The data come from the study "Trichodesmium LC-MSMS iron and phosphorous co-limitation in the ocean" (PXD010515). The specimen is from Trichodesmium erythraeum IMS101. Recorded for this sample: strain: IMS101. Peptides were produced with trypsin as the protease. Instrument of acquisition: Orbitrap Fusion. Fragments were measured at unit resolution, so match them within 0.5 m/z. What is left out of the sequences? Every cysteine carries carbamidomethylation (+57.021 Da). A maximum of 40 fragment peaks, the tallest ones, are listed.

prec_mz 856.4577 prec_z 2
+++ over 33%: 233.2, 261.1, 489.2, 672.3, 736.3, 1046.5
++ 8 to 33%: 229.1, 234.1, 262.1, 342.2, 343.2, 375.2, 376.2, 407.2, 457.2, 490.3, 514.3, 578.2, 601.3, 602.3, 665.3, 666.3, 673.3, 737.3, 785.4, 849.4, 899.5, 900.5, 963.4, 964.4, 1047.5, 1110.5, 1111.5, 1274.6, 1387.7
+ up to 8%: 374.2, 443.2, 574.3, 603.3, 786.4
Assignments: 233.2 -> a2 | 261.1 -> b2 | 374.2 -> b3 | 407.2 -> y3 | 489.2 -> b4 | 490.3 -> b4 isotope | 574.3 -> a5 | 578.2 -> y5 | 602.3 -> b5 | 665.3 -> y6 | 666.3 -> y6 isotope | 736.3 -> y7 | 737.3 -> y7 isotope | 849.4 -> y8 | 963.4 -> y9 | 964.4 -> y9 isotope | 1110.5 -> y10 | 1111.5 -> y10 isotope
Shortlist:
- FILDIFNLASGNM[+15.9949]LK: 0.99
Elemental formula: C79H126N18O22S | Error: -0.4 ppm | Matched intensity: 55% | Bond coverage: 10 of 14 | Protein: Uncharacterized protein (Tery_4957, Q10V53) | Protein's organism: Trichodesmium erythraeum | Precursor neutral mass: 1710.901 Da